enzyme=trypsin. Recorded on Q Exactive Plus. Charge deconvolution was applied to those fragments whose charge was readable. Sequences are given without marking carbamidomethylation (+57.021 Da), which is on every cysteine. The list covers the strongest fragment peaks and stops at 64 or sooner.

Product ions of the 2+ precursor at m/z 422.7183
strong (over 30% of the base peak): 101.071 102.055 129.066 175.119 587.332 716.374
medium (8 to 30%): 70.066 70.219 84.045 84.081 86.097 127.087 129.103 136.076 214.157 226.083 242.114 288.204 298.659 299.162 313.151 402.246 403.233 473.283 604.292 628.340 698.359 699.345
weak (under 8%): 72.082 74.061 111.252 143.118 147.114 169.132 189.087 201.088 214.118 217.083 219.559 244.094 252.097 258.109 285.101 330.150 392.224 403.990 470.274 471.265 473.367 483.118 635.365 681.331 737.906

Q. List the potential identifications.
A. GAENANIR (prob. 99%)

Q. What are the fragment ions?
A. 84.045 -> imm E-H2O, 86.097 -> imm L/I, 101.071 -> a2, 102.055 -> imm E, 129.066 -> b2, 175.119 -> y1, 201.088 -> AE internal, 226.083 -> EN-H2O internal, 244.094 -> EN internal, 258.109 -> b3, 288.204 -> y2, 402.246 -> y3, 473.283 -> y4, 587.332 -> y5, 698.359 -> y6-H2O, 699.345 -> y6-NH3, 716.374 -> y6